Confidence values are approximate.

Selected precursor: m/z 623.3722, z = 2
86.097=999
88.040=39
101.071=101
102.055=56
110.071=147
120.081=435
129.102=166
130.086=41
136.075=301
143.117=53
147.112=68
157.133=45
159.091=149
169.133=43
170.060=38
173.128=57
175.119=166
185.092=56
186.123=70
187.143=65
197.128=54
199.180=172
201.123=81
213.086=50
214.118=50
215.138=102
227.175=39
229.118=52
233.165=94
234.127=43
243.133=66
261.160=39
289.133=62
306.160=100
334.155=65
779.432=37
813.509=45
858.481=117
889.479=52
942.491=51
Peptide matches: {"WFVLGVGQVIK": "probable"}
Monoisotopic mass: 1244.7281 Da | Mass error: +1.4 ppm | Protein's organism: Homo sapiens | Observed mass: 1244.730 Da | Residues whose order the peaks leave open: W1-F2, L4-I10
Fragment matches: 147.112 y1, 813.509 y8, 334.155 b2, 129.102 y1-H2O, 130.086 y1-NH3, 306.160 a2, 214.118 internal-GVG, 86.097 imm L/I, 101.071 imm Q, 120.081 imm F, 159.091 imm W

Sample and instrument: The sample under study is from Homo sapiens. The study examines how stable lentiviral overexpression of HDAC5 changes the proteome of four urothelial carcinoma cell lines (RT112, VM-Cub-1, SW1710, UM-UC-3), each compared with its vector-only control. A benign immortalized urothelial cell line (HBLAK) with vector only was included as a non-cancerous reference. Sample details: strain: RT-112; material: cultured cells; genotype: HDAC5 overexpression (lentiviral); health: urothelial carcinoma; medium: DMEM GlutaMAX with 10% fetal calf serum. Cleavage enzyme: trypsin. The instrument in this experiment was Q Exactive; ions were fragmented by HCD.